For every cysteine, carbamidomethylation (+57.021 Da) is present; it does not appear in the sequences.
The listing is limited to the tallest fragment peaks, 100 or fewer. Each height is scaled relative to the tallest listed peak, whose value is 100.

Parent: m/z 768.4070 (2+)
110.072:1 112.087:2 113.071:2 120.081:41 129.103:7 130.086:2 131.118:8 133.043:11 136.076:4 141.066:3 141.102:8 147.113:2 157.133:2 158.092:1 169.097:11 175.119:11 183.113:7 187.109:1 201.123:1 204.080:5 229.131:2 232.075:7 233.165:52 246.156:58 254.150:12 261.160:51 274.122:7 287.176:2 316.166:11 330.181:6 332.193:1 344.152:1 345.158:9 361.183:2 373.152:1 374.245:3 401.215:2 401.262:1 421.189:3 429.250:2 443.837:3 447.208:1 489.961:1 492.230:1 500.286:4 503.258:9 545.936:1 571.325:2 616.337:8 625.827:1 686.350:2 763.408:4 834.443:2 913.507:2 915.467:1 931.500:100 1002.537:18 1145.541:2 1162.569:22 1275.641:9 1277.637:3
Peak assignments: 175.119 [y1] | 246.156 [y2] | 361.183 [y3] | 503.258 [y5] | 616.337 [y6] | 763.408 [y7] | 834.443 [y8] | 931.500 [y9] | 1002.537 [y10] | 1162.569 [y11] | 1275.641 [y12] | 261.160 [b2] | 374.245 [b3] | 158.092 [y1-17] | 229.131 [y2-17] | 1145.541 [y11-17] | 233.165 [a2] | 141.102 [AP-28 internal] | 169.097 [AP internal] | 204.080 [CA-28 internal] | 232.075 [CA internal] | 274.122 [LC internal] | 316.166 [PAF internal] | 345.158 [LCA internal] | 421.189 [FLC internal] | 429.250 [PAFI internal] | 492.230 [FLCA internal] | 500.286 [PAFIA internal] | 571.325 [PAFIAA internal] | 112.087 [Imm-R-17] | 120.081 [Imm-F] | 133.043 [Imm-C(cam)]
Sequence: IFLCAPAFIAADAR, probability 99%
Formula: C71H110N18O18S | Calculated mass: 1534.7966 Da | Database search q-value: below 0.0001 | Source protein: Alpha/beta fold hydrolase (FUT82_12860, A0A0B7GWZ7) | Position in protein: 118-131 | Neutral mass: 1534.799 Da

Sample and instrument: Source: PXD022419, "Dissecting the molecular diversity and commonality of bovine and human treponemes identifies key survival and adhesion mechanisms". Proteolysis was carried out with trypsin. Mass spectrometer used: Q Exactive.